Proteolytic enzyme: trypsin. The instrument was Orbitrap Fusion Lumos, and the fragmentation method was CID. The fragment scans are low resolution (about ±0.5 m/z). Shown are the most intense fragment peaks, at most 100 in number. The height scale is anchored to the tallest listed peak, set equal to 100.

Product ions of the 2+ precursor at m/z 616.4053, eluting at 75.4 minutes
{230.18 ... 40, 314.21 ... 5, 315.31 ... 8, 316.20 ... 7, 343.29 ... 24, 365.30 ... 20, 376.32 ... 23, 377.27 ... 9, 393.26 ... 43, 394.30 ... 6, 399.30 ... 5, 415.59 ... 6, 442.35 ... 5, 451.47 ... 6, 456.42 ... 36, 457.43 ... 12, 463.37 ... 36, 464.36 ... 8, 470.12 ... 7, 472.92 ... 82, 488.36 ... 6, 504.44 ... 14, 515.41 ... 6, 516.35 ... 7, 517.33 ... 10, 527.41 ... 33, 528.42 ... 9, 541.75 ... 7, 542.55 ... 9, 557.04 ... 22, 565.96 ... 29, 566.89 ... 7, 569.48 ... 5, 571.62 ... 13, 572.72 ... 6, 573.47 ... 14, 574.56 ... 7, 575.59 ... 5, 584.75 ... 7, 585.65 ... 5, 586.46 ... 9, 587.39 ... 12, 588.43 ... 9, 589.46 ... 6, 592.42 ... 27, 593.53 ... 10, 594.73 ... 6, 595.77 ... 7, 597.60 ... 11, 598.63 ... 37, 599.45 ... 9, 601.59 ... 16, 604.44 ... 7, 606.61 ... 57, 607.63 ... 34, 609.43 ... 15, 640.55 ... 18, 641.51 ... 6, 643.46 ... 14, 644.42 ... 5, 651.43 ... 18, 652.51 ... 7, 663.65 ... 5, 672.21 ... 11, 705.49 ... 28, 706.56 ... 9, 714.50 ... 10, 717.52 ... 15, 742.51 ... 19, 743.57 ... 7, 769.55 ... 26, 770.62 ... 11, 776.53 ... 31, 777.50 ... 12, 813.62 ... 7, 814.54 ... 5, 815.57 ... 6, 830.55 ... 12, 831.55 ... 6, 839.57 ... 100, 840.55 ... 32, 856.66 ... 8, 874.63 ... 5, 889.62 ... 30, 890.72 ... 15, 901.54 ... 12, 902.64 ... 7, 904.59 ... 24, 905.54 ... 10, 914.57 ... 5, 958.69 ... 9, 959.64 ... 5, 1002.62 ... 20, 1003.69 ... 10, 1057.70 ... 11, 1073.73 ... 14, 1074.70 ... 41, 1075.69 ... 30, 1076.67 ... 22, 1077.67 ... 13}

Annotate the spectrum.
[(376.32, "y(1)"), (463.37, "y(2)"), (592.42, "y(3)"), (705.49, "y(4)"), (776.53, "y(5)"), (889.62, "y(6)"), (343.29, "b(1)"), (456.42, "b(2)"), (527.41, "b(3)"), (640.55, "b(4)"), (769.55, "b(5)"), (856.66, "b(6)"), (315.31, "a(1)"), (457.43, "b(2) isotope"), (464.36, "y(2) isotope"), (528.42, "b(3) isotope"), (593.53, "y(3) isotope"), (641.51, "b(4) isotope"), (706.56, "y(4) isotope"), (770.62, "b(5) isotope"), (777.50, "y(5) isotope"), (890.72, "y(6) isotope")]

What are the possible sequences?
[TMT6plex]-LLALESK[TMT6plex], 99%

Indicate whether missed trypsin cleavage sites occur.
Missed sites: 0.

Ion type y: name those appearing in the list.
y1, y2, y3, y4, y5 and y6.

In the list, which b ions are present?
b1, b2, b3, b4, b5 and b6.

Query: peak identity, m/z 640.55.
The peak at m/z 640.55 is the ion b(4), which here means the first 4 residues (LLAL), charge 1+.